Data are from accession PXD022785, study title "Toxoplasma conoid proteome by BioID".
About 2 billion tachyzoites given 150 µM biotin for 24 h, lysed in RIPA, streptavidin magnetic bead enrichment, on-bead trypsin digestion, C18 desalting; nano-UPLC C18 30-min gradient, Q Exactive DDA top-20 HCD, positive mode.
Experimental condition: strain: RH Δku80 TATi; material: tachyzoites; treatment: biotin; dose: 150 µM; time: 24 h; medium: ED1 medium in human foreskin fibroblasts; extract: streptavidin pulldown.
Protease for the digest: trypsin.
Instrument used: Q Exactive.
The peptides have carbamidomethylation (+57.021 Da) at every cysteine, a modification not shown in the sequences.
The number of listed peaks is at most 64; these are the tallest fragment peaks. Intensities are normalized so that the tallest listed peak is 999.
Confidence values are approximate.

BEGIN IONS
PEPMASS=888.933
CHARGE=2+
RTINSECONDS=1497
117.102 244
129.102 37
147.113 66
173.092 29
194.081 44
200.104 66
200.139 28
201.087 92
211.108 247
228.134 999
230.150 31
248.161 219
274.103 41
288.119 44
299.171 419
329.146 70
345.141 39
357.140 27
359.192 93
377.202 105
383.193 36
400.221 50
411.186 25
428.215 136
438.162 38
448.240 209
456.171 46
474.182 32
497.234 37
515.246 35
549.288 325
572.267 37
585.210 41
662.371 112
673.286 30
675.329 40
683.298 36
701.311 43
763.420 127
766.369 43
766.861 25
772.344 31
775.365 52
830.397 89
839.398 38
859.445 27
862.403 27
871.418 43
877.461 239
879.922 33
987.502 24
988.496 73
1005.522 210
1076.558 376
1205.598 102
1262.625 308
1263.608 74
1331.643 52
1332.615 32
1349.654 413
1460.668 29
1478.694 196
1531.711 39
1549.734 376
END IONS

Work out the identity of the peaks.
129.102 is y1-H2O, 147.113 is y1, 173.092 is int. TA, 200.104 is int. QA, 200.139 is a2, 201.087 is int. AE, 211.108 is b2-NH3, 228.134 is b2, 230.150 is y2-H2O, 248.161 is y2, 274.103 is int. ESG, 288.119 is int. AES, 299.171 is b3, 329.146 is int. QAE, 345.141 is int. AESG, 359.192 is y3-H2O, 377.202 is y3, 400.221 is a4, 411.186 is b4-NH3, 428.215 is b4, 448.240 is y4, 497.234 is b5-H2O, 515.246 is b5, 549.288 is y5, 572.267 is b6, 662.371 is y6, 675.329 is y13++, 683.298 is b7-H2O, 701.311 is b7, 763.420 is y7, 766.369 is y15-H2O++, 766.861 is y15-NH3++, 772.344 is b8, 775.365 is y15++, 830.397 is y16-H2O++, 839.398 is y16++, 859.445 is y8-H2O, 877.461 is y8, 879.922 is precursor-H2O++, 987.502 is y9-H2O, 988.496 is y9-NH3, 1005.522 is y9, 1076.558 is y10, 1205.598 is y11, 1262.625 is y12, 1331.643 is y13-H2O, 1349.654 is y13, 1478.694 is y14, 1531.711 is y15-H2O, 1549.734 is y15

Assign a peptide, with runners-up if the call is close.
VQAESGEAQNTLTAETK [0.99]

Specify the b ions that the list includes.
b2, b3, b4, b5, b6, b7 and b8.

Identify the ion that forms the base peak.
At m/z 228.134 the ion is b2, which denotes the first 2 residues (VQ), charge 1+.

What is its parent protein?
Small ribosomal subunit protein eS1 (BN1205_022930, B9PGG2), residues 242 to 258.